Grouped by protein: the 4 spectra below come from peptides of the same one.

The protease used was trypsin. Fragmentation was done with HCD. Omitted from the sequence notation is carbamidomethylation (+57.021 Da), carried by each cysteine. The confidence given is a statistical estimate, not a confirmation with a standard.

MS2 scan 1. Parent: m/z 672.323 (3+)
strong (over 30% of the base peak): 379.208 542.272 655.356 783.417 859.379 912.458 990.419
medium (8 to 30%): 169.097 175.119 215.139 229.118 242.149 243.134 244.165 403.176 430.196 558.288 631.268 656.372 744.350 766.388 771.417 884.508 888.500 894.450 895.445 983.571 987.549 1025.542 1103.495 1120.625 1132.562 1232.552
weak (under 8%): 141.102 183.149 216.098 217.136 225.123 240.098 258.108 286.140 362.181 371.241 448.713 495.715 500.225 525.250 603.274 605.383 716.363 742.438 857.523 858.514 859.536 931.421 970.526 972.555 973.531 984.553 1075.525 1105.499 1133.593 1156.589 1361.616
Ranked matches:
#1 MRDPMLDMLEQLYGFR: 0.99
Marked peaks: {"y(1)+": 175.119, "internal-LE-CO": 215.139, "internal-LE-H2O": 225.123, "internal-LD": 229.118, "internal-EQ-H2O": 240.098, "internal-QL": 242.149, "internal-LE": 243.134, "internal-EQ": 258.108, "y(3)-NH3+": 362.181, "y(3)+": 379.208, "b(3)+": 403.176, "b(7)++": 430.196, "b(8)++": 495.715, "b(4)+": 500.225, "y(4)-NH3+": 525.250, "y(4)+": 542.272, "a(5)+": 603.274, "b(5)+": 631.268, "y(5)+": 655.356, "a(6)+": 716.363, "b(6)+": 744.350, "y(6)-NH3+": 766.388, "y(6)+": 783.417, "b(7)+": 859.379, "y(7)-H2O+": 894.450, "y(7)+": 912.458, "b(8)+": 990.419, "y(8)+": 1025.542, "b(9)+": 1103.495, "y(9)+": 1156.589, "b(10)+": 1232.552}

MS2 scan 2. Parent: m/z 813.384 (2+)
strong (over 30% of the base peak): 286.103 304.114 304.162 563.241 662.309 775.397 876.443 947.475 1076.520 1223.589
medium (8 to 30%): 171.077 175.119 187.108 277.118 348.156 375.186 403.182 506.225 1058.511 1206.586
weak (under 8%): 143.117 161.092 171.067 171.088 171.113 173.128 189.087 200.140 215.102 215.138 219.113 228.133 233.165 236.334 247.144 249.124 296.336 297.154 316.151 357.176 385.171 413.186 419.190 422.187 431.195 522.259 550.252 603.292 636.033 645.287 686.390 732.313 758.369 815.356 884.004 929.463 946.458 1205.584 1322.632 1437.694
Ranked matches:
#1 STDVFEATLVGSDER: 0.99
Marked peaks: {"a(2)+": 161.092, "b(2)-H2O+": 171.077, "y(1)+": 175.119, "internal-DV-CO": 187.108, "b(2)+": 189.087, "internal-DV": 215.102, "internal-TL": 215.138, "internal-VF": 247.144, "internal-FE-CO": 249.124, "internal-FE": 277.118, "b(3)-H2O+": 286.103, "b(3)+": 304.114, "y(2)+": 304.162, "internal-TDV": 316.151, "internal-FEA": 348.156, "a(4)+": 375.186, "b(4)-H2O+": 385.171, "b(4)+": 403.182, "y(3)+": 419.190, "y(4)+": 506.225, "a(5)+": 522.259, "b(5)+": 550.252, "y(5)+": 563.241, "y(11)-H2O++": 603.292, "y(6)-NH3+": 645.287, "y(6)+": 662.309, "b(7)-H2O+": 732.313, "y(7)-NH3+": 758.369, "y(7)+": 775.397, "y(8)+": 876.443, "y(9)-H2O+": 929.463, "b(9)-H2O+": 946.458, "y(9)+": 947.475, "y(10)-H2O+": 1058.511, "y(10)+": 1076.520, "y(11)-H2O+": 1205.584, "y(11)+": 1223.589, "y(13)+": 1437.694}

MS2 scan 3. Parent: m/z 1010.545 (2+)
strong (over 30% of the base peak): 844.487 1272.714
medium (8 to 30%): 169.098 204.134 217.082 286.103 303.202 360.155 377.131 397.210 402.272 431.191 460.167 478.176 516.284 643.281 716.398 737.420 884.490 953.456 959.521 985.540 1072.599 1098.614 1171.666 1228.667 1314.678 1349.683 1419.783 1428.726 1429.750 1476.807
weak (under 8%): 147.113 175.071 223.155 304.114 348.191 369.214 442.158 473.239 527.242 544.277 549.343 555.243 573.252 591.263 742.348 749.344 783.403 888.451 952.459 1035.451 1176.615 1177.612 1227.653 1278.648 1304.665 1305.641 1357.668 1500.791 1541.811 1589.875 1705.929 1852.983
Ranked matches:
#1 APFDLGFTVIDPTTELRK: 0.99
Marked peaks: {"y(1)+": 147.113, "b(2)+": 169.098, "internal-FTV": 348.191, "internal-PFD": 360.155, "b(4)+": 431.191, "internal-PFDL": 473.239, "a(5)+": 516.284, "b(5)+": 544.277, "y(7)+": 844.487, "y(8)+": 959.521, "y(9)+": 1072.599, "y(10)+": 1171.666, "y(11)+": 1272.714, "y(12)+": 1419.783, "y(13)+": 1476.807, "y(14)+": 1589.875}
Probable second peptide in the scan: SSSDTLNSELTFSTFVVGK, charge 2, m/z 1010.00; its peaks: b(2)+ 175.071, y(2)+ 204.134, y(3)+ 303.202, b(4)+ 377.131, y(4)+ 402.272, b(5)+ 478.176, y(5)+ 549.343, b(6)+ 591.263, y(7)+ 737.420, y(8)+ 884.490, y(9)+ 985.540, y(10)+ 1098.614, y(11)+ 1227.653, y(13)+ 1428.726, y(14)+ 1541.811

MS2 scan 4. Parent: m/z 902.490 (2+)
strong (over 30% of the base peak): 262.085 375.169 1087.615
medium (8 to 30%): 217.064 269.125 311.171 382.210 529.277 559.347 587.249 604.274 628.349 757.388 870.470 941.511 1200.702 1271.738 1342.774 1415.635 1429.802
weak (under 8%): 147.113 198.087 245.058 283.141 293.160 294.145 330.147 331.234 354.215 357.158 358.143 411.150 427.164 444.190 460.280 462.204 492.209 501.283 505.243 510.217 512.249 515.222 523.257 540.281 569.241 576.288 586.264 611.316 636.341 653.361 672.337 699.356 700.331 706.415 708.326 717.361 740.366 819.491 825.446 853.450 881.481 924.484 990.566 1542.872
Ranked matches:
#1 M[Oxidation]NLSAALPGNLFVELAK: 0.99
Marked peaks: {"y(1)+": 147.113, "b(2)-CH4SO+": 198.087, "b(2)-NH3+": 245.058, "b(2)+": 262.085, "internal-PGN": 269.125, "b(3)-CH4SO+": 311.171, "y(3)+": 331.234, "b(3)-H2O+": 357.158, "b(3)-NH3+": 358.143, "b(3)+": 375.169, "internal-LPGN": 382.210, "b(4)-H2O+": 444.190, "y(4)+": 460.280, "b(4)+": 462.204, "b(5)-H2O+": 515.222, "internal-PGNLF": 529.277, "b(6)-CH4SO+": 540.281, "y(5)+": 559.347, "b(6)-H2O+": 586.264, "b(6)-NH3+": 587.249, "b(6)+": 604.274, "internal-PGNLFV": 628.349, "b(7)-CH4SO+": 653.361, "b(7)-H2O+": 699.356, "b(7)-NH3+": 700.331, "y(6)+": 706.415, "b(7)+": 717.361, "y(7)+": 819.491, "y(9)+": 990.566, "y(10)+": 1087.615, "y(11)+": 1200.702, "y(12)+": 1271.738, "y(13)+": 1342.774, "y(14)+": 1429.802, "y(15)+": 1542.872}

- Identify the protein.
  Probable periplasmic serine endoprotease DegP-like (B9G79_05350, A0A1Z3N6D9, Bdellovibrio bacteriovorus).

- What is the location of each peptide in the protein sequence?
  MNLSAALPGNLFVELAK (31-47), MRDPMLDMLEQLYGFR (68-83), STDVFEATLVGSDER (131-145), APFDLGFTVIDPTTELRK (384-401).

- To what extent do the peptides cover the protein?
  14% coverage, from 66 of 473 residues.